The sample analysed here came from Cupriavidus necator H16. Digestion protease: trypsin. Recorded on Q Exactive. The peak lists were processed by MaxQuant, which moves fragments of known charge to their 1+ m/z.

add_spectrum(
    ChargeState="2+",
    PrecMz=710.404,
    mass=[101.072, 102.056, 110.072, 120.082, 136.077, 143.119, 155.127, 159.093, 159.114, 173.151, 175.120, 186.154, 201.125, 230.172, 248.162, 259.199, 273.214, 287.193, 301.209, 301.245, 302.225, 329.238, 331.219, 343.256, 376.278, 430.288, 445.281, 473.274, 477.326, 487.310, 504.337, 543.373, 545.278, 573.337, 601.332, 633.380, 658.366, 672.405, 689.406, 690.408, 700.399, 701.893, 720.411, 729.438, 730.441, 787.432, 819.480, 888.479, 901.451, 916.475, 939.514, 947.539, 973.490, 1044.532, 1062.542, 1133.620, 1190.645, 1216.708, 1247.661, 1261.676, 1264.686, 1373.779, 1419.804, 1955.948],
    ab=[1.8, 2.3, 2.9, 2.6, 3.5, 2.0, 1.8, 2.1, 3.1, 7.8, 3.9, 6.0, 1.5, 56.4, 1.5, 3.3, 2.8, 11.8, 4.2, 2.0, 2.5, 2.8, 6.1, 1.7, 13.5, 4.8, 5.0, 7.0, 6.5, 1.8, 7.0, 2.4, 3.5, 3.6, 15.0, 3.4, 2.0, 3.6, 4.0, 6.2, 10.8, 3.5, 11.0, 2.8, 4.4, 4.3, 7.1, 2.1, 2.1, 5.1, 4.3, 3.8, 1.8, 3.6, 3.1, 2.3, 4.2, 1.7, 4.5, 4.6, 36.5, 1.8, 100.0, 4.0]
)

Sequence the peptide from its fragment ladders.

Given a precursor m/z of 710.404 and a charge of 2+, the neutral mass equals 1418.793 Da.

y series read C-terminus first; origin at water plus a proton (19.018):
y1 376.278: +357.260 = K(+229.16)
y2 504.337: +128.059 = Q
y3 633.380: +129.043 = E
y4 720.411: +87.031 = S
y5 819.480: +99.069 = V
y6 947.539: +128.059 = Q
y7 1133.620: +186.081 = W
Step from the last y ion to MH+: 286.18 = G with the terminal +229.16

b ladder, read from the N-terminal end, beginning with a proton (1.007):
b1 287.193: +286.186 = G with the terminal +229.16
b2 473.274: +186.081 = W
b3 601.332: +128.058 = Q
b4 700.399: +99.067 = V
b5 787.432: +87.033 = S
b6 916.475: +129.043 = E
b7 1044.532: +128.057 = Q
MH+ minus water minus the last b ion: 357.26 = K(+229.16)

matched_peptide = (tmt)-GWQVSEQK(tmt); calculated_mass = 1418.792 Da.

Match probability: 0.99
Peak annotations:
- 1419.804: precursor
- 230.172: tag ion
- 601.332: b3
- 376.278: y1
- 287.193: b1
- 720.411: y4
- 700.399: b4
- 819.480: y5
- 504.337: y2
- 473.274: b2
- 916.475: b6
- 445.281: a2
- 787.432: b5
- 947.539: y6
- 573.337: a3
- 672.405: a4
- 1044.532: b7
- 701.893: precursor-NH3++
- 633.380: y3
- 259.199: a1
- 102.056: immonium E
- 1133.620: y7
- 159.093: immonium W
- 888.479: a6
- 487.310: y2-NH3
- 101.072: immonium Q